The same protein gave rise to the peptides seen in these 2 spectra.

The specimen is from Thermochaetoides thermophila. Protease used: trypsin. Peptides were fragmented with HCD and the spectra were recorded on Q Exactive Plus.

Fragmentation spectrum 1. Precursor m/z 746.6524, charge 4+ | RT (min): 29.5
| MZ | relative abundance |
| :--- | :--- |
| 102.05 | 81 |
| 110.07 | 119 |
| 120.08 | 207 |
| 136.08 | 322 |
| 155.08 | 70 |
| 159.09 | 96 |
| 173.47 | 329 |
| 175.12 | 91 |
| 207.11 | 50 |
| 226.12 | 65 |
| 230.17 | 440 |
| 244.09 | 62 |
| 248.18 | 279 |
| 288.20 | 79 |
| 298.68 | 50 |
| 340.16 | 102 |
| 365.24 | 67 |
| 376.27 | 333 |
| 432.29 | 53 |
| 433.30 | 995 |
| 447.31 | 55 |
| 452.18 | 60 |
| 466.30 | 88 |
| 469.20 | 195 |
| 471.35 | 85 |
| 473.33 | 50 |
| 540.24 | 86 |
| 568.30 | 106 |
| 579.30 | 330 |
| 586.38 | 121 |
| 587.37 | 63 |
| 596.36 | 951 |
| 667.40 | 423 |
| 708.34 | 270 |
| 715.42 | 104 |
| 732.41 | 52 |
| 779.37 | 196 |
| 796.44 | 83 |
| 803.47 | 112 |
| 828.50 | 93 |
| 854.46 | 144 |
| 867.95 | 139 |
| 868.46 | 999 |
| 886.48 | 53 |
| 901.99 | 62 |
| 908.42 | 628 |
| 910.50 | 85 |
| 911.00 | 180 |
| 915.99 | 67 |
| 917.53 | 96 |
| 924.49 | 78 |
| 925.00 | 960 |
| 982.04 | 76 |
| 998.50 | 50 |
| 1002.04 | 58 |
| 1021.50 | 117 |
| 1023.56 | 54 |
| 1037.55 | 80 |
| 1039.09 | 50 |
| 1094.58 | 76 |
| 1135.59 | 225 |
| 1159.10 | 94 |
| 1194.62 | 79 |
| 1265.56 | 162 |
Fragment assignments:
y1 +K(+229.16): 376.27
y2 +G: 433.30
y3 +Y: 596.36
y3++: 298.68
y4 +A: 667.40
y5 +E: 796.44
y9: 1135.59
y9++: 568.30
y11++ +K(+229.16)L: 803.47
y13++ +DL: 917.53
y14++ +E: 982.04
b3 +(+229.16)-SFN(+0.98): 579.30
b4 +E: 708.34
b5 +A: 779.37
b6 +E: 908.42
b7 +L: 1021.50
b9 +ED: 1265.56
b11++ +LK(+229.16): 868.46
b12++ +L: 925.00
b14++ +PG: 1002.04
b15++ +A: 1037.55
b16++ +N: 1094.58
b17++ +E: 1159.10
b18++ +A: 1194.62
b12-H2O++: 915.99
int PG: 155.08
int PGA: 226.12
int NE: 244.09
int PGAN: 340.16
int PGANE: 469.20
int LK(+229.16): 471.35
int PGANEA: 540.24
int DLK(+229.16): 586.38
int EDLK(+229.16): 715.42
imm(E): 102.05
imm(F): 120.08
imm(Y): 136.08
tag ion: 230.17
Match: (+229.16)-SFN(+0.98)EAELEDLK(+229.16)LPGANEAYGK(+229.16) (prob. 0.95)

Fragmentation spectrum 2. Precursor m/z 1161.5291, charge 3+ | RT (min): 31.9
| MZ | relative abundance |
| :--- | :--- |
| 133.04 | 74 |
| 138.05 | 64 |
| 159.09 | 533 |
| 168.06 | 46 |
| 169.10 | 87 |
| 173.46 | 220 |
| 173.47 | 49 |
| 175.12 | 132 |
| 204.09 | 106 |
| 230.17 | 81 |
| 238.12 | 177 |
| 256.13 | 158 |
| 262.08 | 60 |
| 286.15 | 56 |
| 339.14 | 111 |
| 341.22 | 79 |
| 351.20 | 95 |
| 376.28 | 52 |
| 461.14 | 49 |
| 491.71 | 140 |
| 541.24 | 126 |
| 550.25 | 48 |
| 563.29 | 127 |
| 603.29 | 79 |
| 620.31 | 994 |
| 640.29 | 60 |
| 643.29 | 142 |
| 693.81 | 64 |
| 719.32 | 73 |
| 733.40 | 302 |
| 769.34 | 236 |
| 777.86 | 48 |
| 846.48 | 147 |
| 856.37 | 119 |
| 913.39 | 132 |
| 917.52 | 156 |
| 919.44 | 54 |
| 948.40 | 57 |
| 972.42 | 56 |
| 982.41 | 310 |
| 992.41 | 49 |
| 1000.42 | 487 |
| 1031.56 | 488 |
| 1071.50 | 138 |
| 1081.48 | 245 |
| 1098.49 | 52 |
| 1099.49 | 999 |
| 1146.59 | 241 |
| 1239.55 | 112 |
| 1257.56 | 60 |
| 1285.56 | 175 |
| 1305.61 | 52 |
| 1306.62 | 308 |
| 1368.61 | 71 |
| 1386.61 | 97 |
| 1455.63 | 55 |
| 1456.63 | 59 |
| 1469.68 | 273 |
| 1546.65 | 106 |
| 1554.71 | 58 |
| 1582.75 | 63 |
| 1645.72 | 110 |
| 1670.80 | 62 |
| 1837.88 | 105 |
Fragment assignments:
y1 +R: 175.12
y4 +PYQ: 563.29
y5 +G: 620.31
y6 +I: 733.40
y7 +L: 846.48
y8 +A: 917.52
y9 +N: 1031.56
y10 +N(+0.98): 1146.59
y11 +C(+57.02): 1306.62
y12 +Y: 1469.68
y13 +I: 1582.75
y16 +PAS: 1837.88
y16++: 919.44
b3 +(+229.16)-SC(+57.02)Y: 640.29
b4 +E: 769.34
b5 +S: 856.37
b6 +G: 913.39
b7 +S: 1000.42
b8 +V: 1099.49
b9 +W: 1285.56
b10 +T: 1386.61
b11 +C(+57.02): 1546.65
b12 +V: 1645.72
y2-NH3: 286.15
y5-NH3: 603.29
y23-NH3++: 1305.61
b7-H2O: 982.41
b8-H2O: 1081.48
b10-H2O: 1368.61
a7: 972.42
int PA: 169.10
int PAS-H2O: 238.12
int PAS: 256.13
int TC(+57.02): 262.08
int C(+57.02)N(+0.98)NA: 461.14
imm(C(cam)): 133.04
imm(W): 159.09
tag ion: 230.17
Match: (+229.16)-SC(+57.02)YESGSVWTC(+57.02)VPASIYC(+57.02)N(+0.98)NALIGPYQR (prob. 0.85)

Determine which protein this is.
Carboxypeptidase (CTHT_0026440, G0S6J5, Chaetomium thermophilum).

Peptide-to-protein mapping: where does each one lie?
SCYESGSVWTCVPASIYCNNALIGPYQR (355-382), SFNEAELEDLKLPGANEAYGK (492-512).

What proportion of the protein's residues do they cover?
A total of 49 of 554 residues (9%).